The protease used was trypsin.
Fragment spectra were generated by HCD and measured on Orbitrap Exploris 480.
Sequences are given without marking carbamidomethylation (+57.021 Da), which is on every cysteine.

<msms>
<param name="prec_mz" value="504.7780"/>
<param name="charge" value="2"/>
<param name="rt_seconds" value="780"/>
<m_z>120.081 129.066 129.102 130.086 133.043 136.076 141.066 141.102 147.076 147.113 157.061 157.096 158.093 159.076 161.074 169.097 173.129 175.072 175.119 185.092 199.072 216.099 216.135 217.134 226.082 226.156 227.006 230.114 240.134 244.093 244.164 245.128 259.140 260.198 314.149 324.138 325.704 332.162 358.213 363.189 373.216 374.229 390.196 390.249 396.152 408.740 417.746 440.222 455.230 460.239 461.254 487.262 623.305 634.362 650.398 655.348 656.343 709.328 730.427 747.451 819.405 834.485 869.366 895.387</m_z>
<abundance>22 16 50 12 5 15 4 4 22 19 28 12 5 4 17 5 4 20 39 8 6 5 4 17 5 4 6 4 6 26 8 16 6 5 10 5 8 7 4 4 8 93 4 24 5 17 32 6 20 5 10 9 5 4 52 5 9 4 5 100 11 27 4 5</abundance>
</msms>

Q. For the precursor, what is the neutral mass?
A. 1007.541 Da. Working: subtract the proton mass 1.00728 from the m/z, then multiply by 2.

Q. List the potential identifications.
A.
  SSSPFLSKR: 99%

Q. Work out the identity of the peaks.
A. y6 at 747.45 | y6++ at 374.23 | y5 at 650.40 | y1 at 175.12 | y7++ at 417.75 | b2-H2O at 157.06 | y7 at 834.49 | b3-H2O at 244.09 | y3 at 390.25 | immonium F at 120.08 | a2 at 147.08 | b2 at 175.07 | y7-H2O++ at 408.74 | internal PF-CO at 217.13 | internal PF at 245.13 | internal SP-CO at 157.10 | internal SPF-H2O at 314.15 | y3-NH3 at 373.22 | y5++ at 325.70 | internal SP at 185.09 | internal SPF at 332.16 | y6-NH3 at 730.43 | y1-NH3 at 158.09 | internal PFL at 358.21 | internal SK at 216.14

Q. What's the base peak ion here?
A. The peak at m/z 747.451 is assigned to y6, which represents the last 6 residues (PFLSKR), charge 1+.

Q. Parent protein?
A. Cyclin-dependent kinase 12 (CDK12, Q9NYV4), residues 332 to 340.

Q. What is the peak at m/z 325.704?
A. The peak at m/z 325.704 belongs to y5++, i.e. the last 5 residues (FLSKR), charge 2+.

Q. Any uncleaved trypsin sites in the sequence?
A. The number of missed sites is 1: after K8.